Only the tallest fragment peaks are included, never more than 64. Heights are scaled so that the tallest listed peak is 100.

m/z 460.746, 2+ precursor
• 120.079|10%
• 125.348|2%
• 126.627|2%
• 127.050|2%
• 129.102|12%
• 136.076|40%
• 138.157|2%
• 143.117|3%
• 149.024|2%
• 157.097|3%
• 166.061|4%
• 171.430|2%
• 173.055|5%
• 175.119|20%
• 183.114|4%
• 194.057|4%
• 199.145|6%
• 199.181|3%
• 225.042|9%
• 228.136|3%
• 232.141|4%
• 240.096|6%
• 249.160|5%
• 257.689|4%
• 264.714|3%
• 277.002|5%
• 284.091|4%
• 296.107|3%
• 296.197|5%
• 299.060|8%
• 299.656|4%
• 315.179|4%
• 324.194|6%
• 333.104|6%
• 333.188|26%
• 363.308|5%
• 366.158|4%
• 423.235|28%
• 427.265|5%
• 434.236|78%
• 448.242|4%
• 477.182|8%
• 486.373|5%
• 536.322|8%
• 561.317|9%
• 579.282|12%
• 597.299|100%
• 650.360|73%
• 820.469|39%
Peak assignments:
597.299  y5
434.236  y4
136.076  Y immonium
333.188  y3
175.119  y1
324.194  b3
296.197  a3
183.114  a2
315.179  y3-18
232.141  y2
Putative peptide: (-17.03)-QVIYTTGR
Probability correct: 99%
Could also be: -
Molecular formula: C41H65N11O13; Monoisotopic mass: 919.4763 Da; Matched intensity: 47%; Cleavages seen: 5 of 7; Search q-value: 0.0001; Protein's organism: Plasmodium falciparum; Measured neutral mass: 919.477 Da; Residues the ladder does not order: Q1-I3

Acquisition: Biological source: Plasmodium falciparum 3D7. The study tests how inhibiting N-myristoyltransferase with IMP-1002 during schizogony affects protein myristoylation in synchronized blood-stage Plasmodium falciparum. Parasites were metabolically labelled with the myristic acid analogue YnMyr for 11 hours (34 to 45 hours post-invasion) in the presence of IMP-1002 or DMSO. Labelled proteins were click-tagged, enriched on neutravidin and quantified label-free, with 3 biological replicates each injected 3 times. The sample: strain: 3D7; material: schizont-stage parasites (saponin-lysed infected erythrocytes); treatment: vehicle (DMSO); time: 11 hours labelling, 34 to 45 hours post-invasion; medium: RPMI 1640 with Albumax II; extract: YnMyr-labelled proteins, neutravidin enriched. Enzyme used for proteolysis: trypsin. Spectrometer: Q Exactive.